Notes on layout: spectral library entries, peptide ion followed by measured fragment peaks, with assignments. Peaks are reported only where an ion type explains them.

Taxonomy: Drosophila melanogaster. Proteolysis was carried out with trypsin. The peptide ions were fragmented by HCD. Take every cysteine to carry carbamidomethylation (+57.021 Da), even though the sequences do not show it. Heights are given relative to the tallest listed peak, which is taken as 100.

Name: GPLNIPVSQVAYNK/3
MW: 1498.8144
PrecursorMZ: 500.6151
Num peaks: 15
101.072 16 immonium Q
129.103 52 y1-H2O
130.087 25 y1-NH3
136.076 100 immonium Y
147.114 31 y1
155.082 12 b2
261.157 19 y2
424.220 15 y3
467.299 10 a5
478.269 21 b5-NH3
495.263 28 y4
495.295 27 b5
592.347 13 b6
594.329 22 y5
809.413 20 y7
Assignment confidence: confident